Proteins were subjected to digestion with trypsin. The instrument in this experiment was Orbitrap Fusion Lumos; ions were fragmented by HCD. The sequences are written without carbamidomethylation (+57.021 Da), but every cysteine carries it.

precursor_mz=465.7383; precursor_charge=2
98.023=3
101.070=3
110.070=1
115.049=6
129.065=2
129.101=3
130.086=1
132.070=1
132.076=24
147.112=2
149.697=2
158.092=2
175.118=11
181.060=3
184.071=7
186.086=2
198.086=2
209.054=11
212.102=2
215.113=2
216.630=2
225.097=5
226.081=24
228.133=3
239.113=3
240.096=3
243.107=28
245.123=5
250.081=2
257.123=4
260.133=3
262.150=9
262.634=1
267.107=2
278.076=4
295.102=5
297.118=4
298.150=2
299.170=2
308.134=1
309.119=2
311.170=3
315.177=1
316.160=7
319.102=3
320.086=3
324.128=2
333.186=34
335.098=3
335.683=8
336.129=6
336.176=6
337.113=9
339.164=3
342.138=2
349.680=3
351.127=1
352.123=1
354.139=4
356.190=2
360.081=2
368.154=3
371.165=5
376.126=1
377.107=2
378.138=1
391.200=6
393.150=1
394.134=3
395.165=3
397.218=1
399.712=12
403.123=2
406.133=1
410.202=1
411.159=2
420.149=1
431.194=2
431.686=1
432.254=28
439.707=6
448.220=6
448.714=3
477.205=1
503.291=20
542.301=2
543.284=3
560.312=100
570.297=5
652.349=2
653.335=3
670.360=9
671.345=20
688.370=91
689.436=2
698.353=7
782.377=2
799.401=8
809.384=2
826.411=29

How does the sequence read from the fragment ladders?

A precursor at m/z 465.7383 with charge 2+ means a neutral mass of 929.462 Da.

In the y series, reading runs from the C-terminus and begins at water plus a proton (19.018):
y1 175.118: +156.100 = R
y2 262.150: +87.032 = S
y3 333.186: +71.036 = A
y4 432.254: +99.068 = V
y5 503.291: +71.037 = A
y6 560.312: +57.021 = G
y7 688.370: +128.058 = Q
Gap between the last y ion and the whole peptide (MH+): 242.10 = a gap that may be N + Q (this step gives no order)

The b series goes from the N-terminus, and its starting value is a proton (1.007):
b2 243.107: +242.100 = a gap that may be N + Q (this step gives no order)
b3 371.165: +128.058 = Q

That gives [242.100]QGAVASR; these steps do not settle the rest.

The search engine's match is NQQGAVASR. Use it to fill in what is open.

NQ weighs 242.102, for the gap of 242.100.
Peptide mass: 929.468 Da (calculated).

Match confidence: 99%
Fragment ions: 560.312 -> y6, 688.370 -> y7, 333.186 -> y3, 432.254 -> y4, 243.107 -> b2, 226.081 -> b2-NH3, 503.291 -> y5, 671.345 -> y7-NH3, 399.712 -> y8-H2O^2, 175.118 -> y1, 670.360 -> y7-H2O, 262.150 -> y2, 799.401 -> y8-NH3, 335.683 -> y7-H2O^2, 316.160 -> y3-NH3, 336.176 -> y7-NH3^2, 245.123 -> y2-NH3, 225.097 -> b2-H2O, 371.165 -> b3, 257.123 -> internal QQ, 354.139 -> b3-NH3, 228.133 -> internal GAV, 543.284 -> y6-NH3, 101.070 -> immonium Q, 158.092 -> y1-NH3, 542.301 -> y6-H2O, 129.065 -> internal GA, 299.170 -> internal GAVA, 411.159 -> b4-NH3, 216.630 -> y4^2, 186.086 -> internal QG, 215.113 -> a2, 356.190 -> internal QGAV, 315.177 -> y3-H2O